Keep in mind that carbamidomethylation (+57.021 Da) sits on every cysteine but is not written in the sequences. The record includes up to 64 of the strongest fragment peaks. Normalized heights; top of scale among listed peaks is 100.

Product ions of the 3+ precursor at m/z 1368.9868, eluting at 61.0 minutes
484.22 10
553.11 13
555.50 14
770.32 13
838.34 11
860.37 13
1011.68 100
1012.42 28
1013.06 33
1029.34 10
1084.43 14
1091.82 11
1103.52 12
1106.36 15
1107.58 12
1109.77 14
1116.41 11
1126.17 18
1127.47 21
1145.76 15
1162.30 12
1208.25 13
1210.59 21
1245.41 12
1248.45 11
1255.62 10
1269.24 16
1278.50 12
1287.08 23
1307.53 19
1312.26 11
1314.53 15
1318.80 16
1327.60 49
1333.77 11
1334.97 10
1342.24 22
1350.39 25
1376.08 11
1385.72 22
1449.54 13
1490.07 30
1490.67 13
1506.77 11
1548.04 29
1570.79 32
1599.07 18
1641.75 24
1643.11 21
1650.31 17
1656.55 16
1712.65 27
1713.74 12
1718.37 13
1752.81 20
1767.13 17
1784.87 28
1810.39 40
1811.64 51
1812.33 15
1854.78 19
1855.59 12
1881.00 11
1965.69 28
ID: [Acetyl]-ADKEPVVERPVAEEEGEDSAAAAAAGEEEDTGAQVAPIVR (90%)
Molecular formula: C171H274N48O69; Share of listed intensity explained: 38%; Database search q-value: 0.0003; Precursor neutral mass: 4103.939 Da; Order not shown by the fragments: A1-E4, P5-A12, E13-A21, G26-E28, T31-A36, P37-V39
Labelled peaks:
y4	484.22
y10 or b18 2+	1011.68
b21 2+	1126.17
y12	1255.62
b12	1333.77
b12 M+1	1334.97
b29 2+	1490.07
b30 2+	1548.04
y15	1570.79
y16	1641.75
y17 or y34 2+	1712.65
y35-H2O 2+	1752.81
y36 2+	1810.39
b36 2+	1811.64
y19	1854.78
y19 M+1	1855.59
b39 2+	1965.69

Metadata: Proteolysis was carried out with trypsin. Fragmented by CID. The fragment scans are low resolution (about ±0.5 m/z).